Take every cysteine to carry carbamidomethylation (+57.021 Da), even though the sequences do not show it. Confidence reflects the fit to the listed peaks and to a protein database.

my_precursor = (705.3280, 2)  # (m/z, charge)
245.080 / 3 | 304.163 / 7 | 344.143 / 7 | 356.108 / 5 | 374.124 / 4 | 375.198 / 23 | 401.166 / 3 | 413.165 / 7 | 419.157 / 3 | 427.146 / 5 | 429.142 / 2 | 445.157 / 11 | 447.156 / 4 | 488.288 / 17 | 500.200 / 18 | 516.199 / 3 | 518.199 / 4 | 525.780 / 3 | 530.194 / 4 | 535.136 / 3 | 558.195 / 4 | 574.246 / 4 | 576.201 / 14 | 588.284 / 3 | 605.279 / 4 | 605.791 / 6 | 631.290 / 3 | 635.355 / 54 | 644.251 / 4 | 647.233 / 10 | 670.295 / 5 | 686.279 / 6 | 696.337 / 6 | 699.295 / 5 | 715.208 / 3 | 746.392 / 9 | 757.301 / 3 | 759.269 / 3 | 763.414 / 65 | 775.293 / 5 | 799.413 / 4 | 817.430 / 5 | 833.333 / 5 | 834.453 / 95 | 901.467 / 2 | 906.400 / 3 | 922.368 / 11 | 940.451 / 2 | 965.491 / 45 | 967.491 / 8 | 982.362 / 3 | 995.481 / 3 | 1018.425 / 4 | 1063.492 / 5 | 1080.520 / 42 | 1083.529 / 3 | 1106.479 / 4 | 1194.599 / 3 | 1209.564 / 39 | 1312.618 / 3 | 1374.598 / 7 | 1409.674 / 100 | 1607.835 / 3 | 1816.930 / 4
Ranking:
1) AEEDMAQFLAER, probability 0.99
Precursor mass error: +8.6 ppm
Backbone bonds with an ion: 9 of 11
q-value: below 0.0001
From protein: Clathrin light chain (AM587_10017172, W2IVN8)
Organism: Phytophthora nicotianae
Stretches of unproven order: A1-E2, E11-R12
Fragment matches: internal ED = 245.080, y2 = 304.163, internal EED-18 = 356.108, internal EED = 374.124, y3 = 375.198, b4-18 = 427.146, b4 = 445.157, internal EDMA = 447.156, y4 = 488.288, b5-18 = 558.195, b5 = 576.201, y10^2 = 605.279, y5 = 635.355, b6 = 647.233, y6-17 = 746.392, y6 = 763.414, b7 = 775.293, y7-17 = 817.430, y7 = 834.453, b8 = 922.368, y8 = 965.491, b9-17 = 1018.425, y9-17 = 1063.492, y9 = 1080.520, b10 = 1106.479, y10 = 1209.564

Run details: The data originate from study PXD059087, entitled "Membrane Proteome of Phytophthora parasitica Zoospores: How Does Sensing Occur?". Material from Phytophthora nicotianae was analysed. Sample conditions: material: zoospore flagella membrane fraction; time: zoospore stage; medium: V8 liquid medium, then 2% water agar for 7 days, zoospores released in water; extract: membrane-enriched (Mem-PER), SDS-PAGE gel band in-gel tryptic digest. Proteolysis: trypsin. Instrument: timsTOF Pro.